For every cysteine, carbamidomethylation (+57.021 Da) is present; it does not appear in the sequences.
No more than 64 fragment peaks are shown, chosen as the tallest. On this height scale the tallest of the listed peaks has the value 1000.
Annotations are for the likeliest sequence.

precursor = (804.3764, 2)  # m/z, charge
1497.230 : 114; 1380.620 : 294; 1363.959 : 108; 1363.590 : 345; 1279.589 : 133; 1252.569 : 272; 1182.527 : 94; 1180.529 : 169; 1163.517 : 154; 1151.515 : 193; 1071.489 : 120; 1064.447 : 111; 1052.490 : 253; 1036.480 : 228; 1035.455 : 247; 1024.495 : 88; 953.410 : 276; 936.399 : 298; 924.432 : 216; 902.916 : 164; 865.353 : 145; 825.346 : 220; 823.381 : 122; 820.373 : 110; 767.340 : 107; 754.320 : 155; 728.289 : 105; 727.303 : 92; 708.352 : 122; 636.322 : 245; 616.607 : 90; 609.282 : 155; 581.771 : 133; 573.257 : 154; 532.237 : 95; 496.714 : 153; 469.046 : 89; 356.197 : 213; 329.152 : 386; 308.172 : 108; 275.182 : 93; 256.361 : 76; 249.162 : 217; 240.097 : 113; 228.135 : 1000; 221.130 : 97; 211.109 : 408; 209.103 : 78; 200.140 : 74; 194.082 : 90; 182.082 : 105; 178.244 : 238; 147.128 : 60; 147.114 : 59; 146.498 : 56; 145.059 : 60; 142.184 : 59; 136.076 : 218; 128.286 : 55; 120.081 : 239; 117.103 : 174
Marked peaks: 182.082 (y1 +Y), 329.152 (y2 +F), 636.322 (y5 +HAV), 1036.480 (y9), 1151.515 (y10 +D), 1252.569 (y11 +T), 1380.620 (y12 +Q), 228.135 (b2 +VQ), 356.197 (b3 +Q), 1180.529 (b11), 1279.589 (b12 +V), 1363.590 (y12-NH3), 211.109 (b2-NH3), 1163.517 (b11-NH3), 581.771 (b11-H2O^2+), 200.140 (a2), 209.103 (internal-AH), 308.172 (internal-HAV), 120.081 (immonium F), 136.076 (immonium Y)
Peptide: VQQTDSQNAHAVFY (prob. 0.99)
Chemical formula: C70H102N20O24
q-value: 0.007
Precursor neutral mass: 1606.738 Da
Cleavage: one end was not made by the enzyme
Order not shown by the fragments: V1-Q2, S6-A9, H10-A11

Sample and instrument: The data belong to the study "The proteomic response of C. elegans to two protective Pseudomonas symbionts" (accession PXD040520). The material is from Caenorhabditis elegans. The sample: material: whole body; genotype: wild type; treatment: Pseudomonas lurida MYb11; time: 12 h post L4 (young adult); medium: peptone-free medium plates. The peptides result from digestion with trypsin. MS2 spectra: HCD, acquired on Orbitrap Fusion Lumos.